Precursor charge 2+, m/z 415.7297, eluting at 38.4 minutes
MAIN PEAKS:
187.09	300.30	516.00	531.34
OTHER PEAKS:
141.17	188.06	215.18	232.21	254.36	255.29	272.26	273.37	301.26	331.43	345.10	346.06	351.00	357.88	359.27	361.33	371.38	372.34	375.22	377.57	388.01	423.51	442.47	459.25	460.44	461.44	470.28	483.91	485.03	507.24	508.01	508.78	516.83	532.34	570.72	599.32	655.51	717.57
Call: LWAVEGR
Estimated probability: 99%
Modified residues: none | Formula: C38H59N11O10 | Cleavages seen: 4 of 6 | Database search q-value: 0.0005 | Observed mass: 829.445 Da | Stretches of unproven order: E5-R7
What each peak is: 531.34: y5, 300.30: b2, 272.26: a2, 460.44: y4, 532.34: y5 13C, 371.38: b3, 361.33: y3, 717.57: y6, 359.27: y6(2+), 461.44: y4 13C, 470.28: b4, 372.34: b3 13C

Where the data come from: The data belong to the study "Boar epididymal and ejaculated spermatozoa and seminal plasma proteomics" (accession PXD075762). The analysed material came from Sus scrofa domesticus. Sample details: strain: Pietrain; material: ejaculated spermatozoa; health: mature fertile; fraction: gel band 3; extract: SDS extraction, SDS-PAGE in-gel tryptic digest. Digestion enzyme: trypsin. The spectra come from LTQ Orbitrap Velos, and fragmentation was by CID. Fragments were measured at unit resolution, so match them within 0.5 m/z.